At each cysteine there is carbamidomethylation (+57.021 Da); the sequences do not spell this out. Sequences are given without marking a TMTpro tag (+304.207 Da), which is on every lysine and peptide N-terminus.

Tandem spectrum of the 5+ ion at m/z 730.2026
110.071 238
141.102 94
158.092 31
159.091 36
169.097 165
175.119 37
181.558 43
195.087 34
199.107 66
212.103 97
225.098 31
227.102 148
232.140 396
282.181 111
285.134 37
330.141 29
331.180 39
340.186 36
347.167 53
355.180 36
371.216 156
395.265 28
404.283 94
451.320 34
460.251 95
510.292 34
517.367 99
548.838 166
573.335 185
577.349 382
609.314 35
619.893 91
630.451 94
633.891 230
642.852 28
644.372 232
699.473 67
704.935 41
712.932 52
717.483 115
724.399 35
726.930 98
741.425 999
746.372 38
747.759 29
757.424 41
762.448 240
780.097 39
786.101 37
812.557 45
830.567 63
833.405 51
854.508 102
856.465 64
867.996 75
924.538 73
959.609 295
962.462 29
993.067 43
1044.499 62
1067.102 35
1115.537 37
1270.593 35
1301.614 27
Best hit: VLLSLEHGLWAPNLHFHSPNPEIPALLDGR
P(correct): 0.99
Not ruled out: none in contention
Modifications: only the fixed ones | Elemental formula: C163[13C]7H261N43[15N]2O44 | Theoretical neutral mass: 3645.9745 Da | Precursor error: +0.6 ppm | Share of listed intensity explained: 89% | Bond coverage: 24 of 29 | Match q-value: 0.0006 | Measured neutral mass: 3645.977 Da
Fragment annotation: 110.071 = imm. H, 141.102 = internal AP-CO, 158.092 = y1-NH3, 159.091 = imm. W, 169.097 = internal AP, 175.119 = y1, 195.087 = internal HG, 199.107 = internal PE-CO, 212.103 = internal PN, 225.098 = internal HS, 227.102 = internal PE, 232.140 = y2, 282.181 = internal IPA, 285.134 = internal HF, 330.141 = y3-NH3, 340.186 = internal PEI, 347.167 = y3, 371.216 = y7(2+), 395.265 = internal IPAL, 404.283 = b1, 460.251 = y4, 510.292 = internal PALLD, 517.367 = b2, 548.838 = b7(2+), 573.335 = y5, 577.349 = b8(2+), 609.314 = internal PNLHF, 630.451 = b3, 633.891 = b9(2+), 644.372 = y6, 699.473 = b4-H2O, 717.483 = b4, 724.399 = y7-NH3, 726.930 = b10(2+), 741.425 = y7, 746.372 = internal PNLHFH, 762.448 = b11(2+), 786.101 = b18(3+), 812.557 = b5-H2O, 830.567 = b5, 854.508 = y8, 856.465 = b20(3+), 867.996 = b13(2+), 924.538 = b14(2+), 959.609 = b6, 993.067 = b15(2+)

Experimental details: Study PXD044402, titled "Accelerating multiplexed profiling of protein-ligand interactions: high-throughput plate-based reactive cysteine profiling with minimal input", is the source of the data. This one is from Homo sapiens. Conditions of this sample: strain: HEK293T; material: cell lysate; extract: DBIA-labelled cysteine peptides, streptavidin enrichment. The digestion used trypsin. Fragmentation: HCD; instrument: Orbitrap Eclipse.